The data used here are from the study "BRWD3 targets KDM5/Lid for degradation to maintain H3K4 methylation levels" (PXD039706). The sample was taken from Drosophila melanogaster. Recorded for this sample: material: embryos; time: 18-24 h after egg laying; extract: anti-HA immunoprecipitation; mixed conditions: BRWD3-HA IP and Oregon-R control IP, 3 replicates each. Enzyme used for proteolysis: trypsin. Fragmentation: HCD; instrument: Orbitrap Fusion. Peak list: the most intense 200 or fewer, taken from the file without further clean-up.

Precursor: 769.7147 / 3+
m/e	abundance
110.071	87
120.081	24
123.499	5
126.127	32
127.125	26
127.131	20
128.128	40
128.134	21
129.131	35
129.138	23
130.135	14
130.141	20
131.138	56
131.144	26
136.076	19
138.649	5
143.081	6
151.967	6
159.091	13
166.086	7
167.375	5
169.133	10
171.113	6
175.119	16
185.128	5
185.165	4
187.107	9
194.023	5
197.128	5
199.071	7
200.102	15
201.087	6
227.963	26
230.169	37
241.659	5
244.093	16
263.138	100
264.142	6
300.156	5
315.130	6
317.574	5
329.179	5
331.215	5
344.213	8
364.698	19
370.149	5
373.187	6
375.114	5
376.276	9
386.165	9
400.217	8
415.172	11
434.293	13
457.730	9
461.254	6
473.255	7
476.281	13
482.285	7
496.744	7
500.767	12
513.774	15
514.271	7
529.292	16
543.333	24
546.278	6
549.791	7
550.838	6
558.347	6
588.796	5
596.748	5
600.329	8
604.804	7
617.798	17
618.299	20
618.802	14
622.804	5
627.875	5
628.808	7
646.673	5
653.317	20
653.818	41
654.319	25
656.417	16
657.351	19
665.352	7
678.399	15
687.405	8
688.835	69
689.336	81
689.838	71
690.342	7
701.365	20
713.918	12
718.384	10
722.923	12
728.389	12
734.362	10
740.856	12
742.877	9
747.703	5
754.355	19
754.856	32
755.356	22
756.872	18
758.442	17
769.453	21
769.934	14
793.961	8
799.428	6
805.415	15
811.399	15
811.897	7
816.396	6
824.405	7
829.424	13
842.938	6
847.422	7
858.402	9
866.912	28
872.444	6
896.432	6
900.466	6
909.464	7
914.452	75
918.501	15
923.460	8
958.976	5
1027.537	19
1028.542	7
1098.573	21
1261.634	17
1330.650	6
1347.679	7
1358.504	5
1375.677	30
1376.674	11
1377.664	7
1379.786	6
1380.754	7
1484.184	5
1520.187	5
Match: (tmt)-NGQAGAADLAYNHYGLAQPF (high)
Precursor mass error: -2.6 ppm | Share of listed intensity explained: 58% | Precursor neutral mass: 2306.122 Da
Fragment annotation:
mz,ion
166.086,y1
263.138,y2
754.856,y13^2
344.213,b1
529.292,b3
600.329,b4
657.351,b5
728.389,b6
799.428,b7
914.452,b8
1027.537,b9
1098.573,b10
1261.634,b11
1375.677,b12
756.872,b13^2
866.912,b15^2
923.460,b16^2
958.976,b17^2
373.187,y3-18
688.835,y12-17^2
858.402,b15-17^2
1347.679,a12
143.081,int AA
171.113,int GL
185.128,int LA
200.102,int QA
300.156,int ADL
315.130,int GAAD
415.172,int YNH
110.071,immonium H
120.081,immonium F
136.076,immonium Y
230.169,cleaved tag
126.127,tag reporter
127.125,tag reporter
127.131,tag reporter
128.128,tag reporter
128.134,tag reporter
129.131,tag reporter
129.138,tag reporter
130.135,tag reporter
130.141,tag reporter
131.138,tag reporter
131.144,tag reporter
264.142,y2+i
689.336,y12-17^2+i
689.838,y12-17^2+2i
690.342,y12-17^2+3i
755.356,y13^2+i
1028.542,b9+i
1376.674,b12+i